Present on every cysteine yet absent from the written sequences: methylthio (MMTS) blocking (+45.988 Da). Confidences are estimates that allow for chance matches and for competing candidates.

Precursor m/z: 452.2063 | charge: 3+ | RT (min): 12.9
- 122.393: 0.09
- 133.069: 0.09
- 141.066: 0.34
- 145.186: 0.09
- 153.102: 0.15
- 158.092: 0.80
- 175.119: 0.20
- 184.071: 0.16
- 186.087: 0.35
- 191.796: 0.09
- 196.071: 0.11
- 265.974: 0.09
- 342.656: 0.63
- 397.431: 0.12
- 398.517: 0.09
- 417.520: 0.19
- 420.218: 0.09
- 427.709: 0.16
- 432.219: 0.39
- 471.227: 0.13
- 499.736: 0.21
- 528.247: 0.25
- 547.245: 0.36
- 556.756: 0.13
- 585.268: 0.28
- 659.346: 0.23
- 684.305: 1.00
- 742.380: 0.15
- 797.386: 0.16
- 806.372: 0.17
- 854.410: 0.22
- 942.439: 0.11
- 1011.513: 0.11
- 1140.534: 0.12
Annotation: {"158.092": "a2", "175.119": "y1", "186.087": "b2", "342.656": "y5^2", "427.709": "y7^2", "432.219": "y3", "471.227": "y8^2", "499.736": "y9^2", "528.247": "y10^2", "547.245": "y4", "556.756": "y11^2", "585.268": "y12^2", "684.305": "y5", "797.386": "y6", "854.410": "y7"}
Match: NAGGGGSGIHDQER (0.99)
PTMs: none; Formula: C52H83N21O22; Calculated mass: 1353.6022 Da; Matched intensity: 67%; Bonds covered: 11 of 13; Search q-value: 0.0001; Protein match: Uncharacterized protein (AXG93_4225s1280, A0A176WSL7); Position in protein: 126-139; Neutral mass: 1353.597 Da; Order not fixed by the main ion series: N1-A2, Q12-E13

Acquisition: The analysed material came from Marchantia polymorpha. Digestion protease: trypsin. Tandem mass spectra were obtained on Orbitrap Exploris 480 by means of HCD fragmentation.